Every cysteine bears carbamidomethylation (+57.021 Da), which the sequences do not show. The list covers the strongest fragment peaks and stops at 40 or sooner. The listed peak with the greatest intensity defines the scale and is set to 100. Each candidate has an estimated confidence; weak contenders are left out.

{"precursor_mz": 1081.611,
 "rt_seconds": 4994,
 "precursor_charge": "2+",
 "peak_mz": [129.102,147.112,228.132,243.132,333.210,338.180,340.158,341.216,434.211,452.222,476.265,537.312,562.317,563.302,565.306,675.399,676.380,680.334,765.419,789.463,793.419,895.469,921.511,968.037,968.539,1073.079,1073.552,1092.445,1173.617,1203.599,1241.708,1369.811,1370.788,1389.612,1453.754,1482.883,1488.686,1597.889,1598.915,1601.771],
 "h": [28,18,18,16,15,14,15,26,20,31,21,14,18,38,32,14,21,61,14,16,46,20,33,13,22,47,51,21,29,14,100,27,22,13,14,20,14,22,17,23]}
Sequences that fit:
1. NISHLDLKPQNILLSSLEK [99%]
PTMs: none | Intensity explained: 72% | Backbone bonds with an ion: 11 of 18 | Protein: Serine/threonine-protein kinase ULK3 (ULK3, Q6PHR2) | Measured neutral mass: 2161.207 Da | Stretches of unproven order: N1-I2, S3-H4, P9-I12, S16-E18
Ions assigned: 129.102 y1-H2O, 147.112 y1, 228.132 b2, 243.132 internal LE, 338.180 internal ISH, 340.158 internal PQN, 341.216 internal NIL, 434.211 b4-H2O, 452.222 b4, 476.265 y4, 537.312 a5, 563.302 y5, 565.306 b5, 676.380 y6, 680.334 b6, 765.419 a7, 789.463 y7, 793.419 b7, 921.511 b8, 968.037 y17^2, 968.539 y17^2 M+1, 1073.079 precursor-NH3^2, 1241.708 y11, 1369.811 y12, 1482.883 y13, 1597.889 y14

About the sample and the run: Biological source: Homo sapiens. Recorded for this sample: run type: fraction series; strain: HEK293; material: cells; dose: 1 mg peptide; fraction: 04. Proteins were proteolysed with trypsin. The fragmentation method was HCD.